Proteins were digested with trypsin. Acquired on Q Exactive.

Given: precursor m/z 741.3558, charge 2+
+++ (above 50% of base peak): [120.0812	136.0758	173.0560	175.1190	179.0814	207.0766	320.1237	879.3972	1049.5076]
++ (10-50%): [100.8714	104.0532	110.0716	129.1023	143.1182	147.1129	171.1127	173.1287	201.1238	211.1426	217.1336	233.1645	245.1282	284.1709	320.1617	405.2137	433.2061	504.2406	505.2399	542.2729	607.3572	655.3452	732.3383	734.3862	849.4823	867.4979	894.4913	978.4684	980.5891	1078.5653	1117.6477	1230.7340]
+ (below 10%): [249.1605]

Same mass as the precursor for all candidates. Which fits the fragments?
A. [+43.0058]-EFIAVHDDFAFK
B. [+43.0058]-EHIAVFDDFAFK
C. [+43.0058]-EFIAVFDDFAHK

Answer: C

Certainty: fairly confident, 90%
Peak assignments:
147.11	y1
284.17	y2
732.34	y6
879.40	y7
978.47	y8
1049.51	y9
655.35	y11++
173.06	b1
320.12	b2
433.21	b3
504.24	b4
129.10	y1-H2O
405.21	a3
143.12	internal AV-CO
171.11	internal AV
110.07	imm H
120.08	imm F